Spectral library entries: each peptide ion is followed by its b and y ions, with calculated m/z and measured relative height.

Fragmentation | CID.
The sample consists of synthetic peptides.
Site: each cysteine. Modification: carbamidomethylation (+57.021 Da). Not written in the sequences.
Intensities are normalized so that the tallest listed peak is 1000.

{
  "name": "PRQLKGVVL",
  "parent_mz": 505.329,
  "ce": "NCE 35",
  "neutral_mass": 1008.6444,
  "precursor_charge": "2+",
  "mz": [231.170, 248.156, 254.161, 258.181, 312.203, 314.723, 330.239, 340.714, 378.753, 382.220, 387.260, 390.248, 439.782, 456.803, 495.304, 515.355, 623.399, 628.439, 680.420, 756.498, 779.489, 878.557, 912.599],
  "int": [119, 1, 50, 1, 54, 1, 7, 30, 2, 25, 11, 341, 1000, 12, 211, 22, 274, 7, 45, 11, 251, 12, 2],
  "ion": ["y2", "b4++", "b2", "y5++", "b5++", "y6++", "y3", "b6++", "y7++", "b3", "y4", "b7++", "b8++", "y8++", "b4", "y5", "b5", "y6", "b6", "y7", "b7", "b8", "y8"]
}

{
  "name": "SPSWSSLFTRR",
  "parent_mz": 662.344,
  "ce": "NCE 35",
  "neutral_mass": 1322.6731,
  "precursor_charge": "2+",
  "mz": [185.092, 272.124, 331.220, 346.714, 390.230, 432.268, 458.203, 526.785, 545.235, 570.301, 575.288, 579.336, 618.828, 632.267, 692.420, 745.352, 779.452, 866.484, 892.420, 993.468, 1052.564, 1139.596, 1149.569],
  "int": [17, 134, 158, 24, 135, 170, 161, 650, 243, 921, 218, 244, 697, 603, 139, 112, 276, 236, 89, 128, 148, 115, 1000],
  "ion": ["b2", "b3", "y2", "y5++", "y6++", "y3", "b4", "y8++", "b5", "y9++", "b10++", "y4", "y10++", "b6", "y5", "b7", "y6", "y7", "b8", "b9", "y8", "y9", "b10"]
}

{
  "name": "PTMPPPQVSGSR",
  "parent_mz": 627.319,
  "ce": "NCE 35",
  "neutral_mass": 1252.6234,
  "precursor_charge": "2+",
  "mz": [199.108, 262.151, 317.169, 319.172, 330.148, 365.696, 406.204, 414.222, 427.201, 462.749, 505.273, 524.254, 528.269, 578.793, 621.307, 633.331, 730.384, 749.365, 827.437, 848.433, 924.490, 935.466, 992.487, 1055.530, 1079.519, 1156.578],
  "int": [28, 1, 1, 5, 86, 30, 26, 117, 27, 1000, 11, 10, 378, 12, 6, 4, 39, 5, 147, 18, 853, 5, 9, 71, 9, 11],
  "ion": ["b2", "y2", "y6++", "y3", "b3", "y7++", "y4", "y8++", "b4", "y9++", "y5", "b5", "y10++", "y11++", "b6", "y6", "y7", "b7", "y8", "b8", "y9", "b9", "b10", "y10", "b11", "y11"]
}